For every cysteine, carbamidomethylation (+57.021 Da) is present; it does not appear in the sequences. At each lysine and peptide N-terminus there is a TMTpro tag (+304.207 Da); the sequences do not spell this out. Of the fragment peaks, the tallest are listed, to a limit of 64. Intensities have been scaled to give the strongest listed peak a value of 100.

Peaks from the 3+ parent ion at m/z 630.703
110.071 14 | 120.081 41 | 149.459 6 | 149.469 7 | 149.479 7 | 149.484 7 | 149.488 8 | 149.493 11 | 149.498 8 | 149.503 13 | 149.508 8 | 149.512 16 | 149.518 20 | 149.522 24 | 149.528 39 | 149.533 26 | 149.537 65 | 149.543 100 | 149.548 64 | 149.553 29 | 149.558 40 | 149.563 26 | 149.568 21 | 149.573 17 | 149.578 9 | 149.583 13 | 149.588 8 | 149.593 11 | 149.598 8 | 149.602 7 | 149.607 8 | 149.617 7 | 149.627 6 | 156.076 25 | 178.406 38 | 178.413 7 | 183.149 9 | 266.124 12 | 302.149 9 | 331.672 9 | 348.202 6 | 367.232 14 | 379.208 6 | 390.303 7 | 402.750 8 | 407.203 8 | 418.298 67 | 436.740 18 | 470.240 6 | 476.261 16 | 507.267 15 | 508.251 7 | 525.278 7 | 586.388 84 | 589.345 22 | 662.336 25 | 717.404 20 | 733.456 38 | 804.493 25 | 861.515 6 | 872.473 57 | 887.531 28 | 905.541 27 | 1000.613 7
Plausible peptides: {"LPAFATIPIHQLQH": "very high"}
Molecular formula: C83[13C]7H141N21[15N]2O21
Calculated mass: 1889.0848 Da
Matched intensity: 44%
Bond coverage: 9 of 13
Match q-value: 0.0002
Protein: E3 ubiquitin-protein ligase ZNF598 (ZNF598, Q86UK7)
Organism: Homo sapiens
Observed mass: 1889.087 Da
Peptide ends: one end was not made by the enzyme
Annotation: y1 at 156.076, y4 at 525.278, y5 at 662.336, y5(2+) at 331.672, y7 at 872.473, y7(2+) at 436.740, b1 at 418.298, b3 at 586.388, b4 at 733.456, b5 at 804.493, b6 at 905.541, y2-H2O at 266.124, y3-H2O at 379.208, y4-H2O at 507.267, y4-NH3 at 508.251, b6-H2O at 887.531, b7-H2O at 1000.613, a1 at 390.303, int. PIH at 348.202, int. PIHQ at 476.261, int. PIHQL at 589.345, int. PIHQLQ at 717.404, immonium H at 110.071, immonium F at 120.081

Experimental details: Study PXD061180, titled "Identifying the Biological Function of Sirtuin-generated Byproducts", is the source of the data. In terms of species, the sample is from Homo sapiens. Experimental condition: strain: HCT116; material: cell lysate; extract: soluble fraction after 48-58 °C heat gradient; multiplexed treatments: water control, O-acetyl-ADP-ribose, ADP-ribose, nicotinamide, NAD, AMP (1 mM each). The enzyme used for digestion was trypsin. How were the spectra acquired? On Orbitrap Fusion Lumos, using HCD.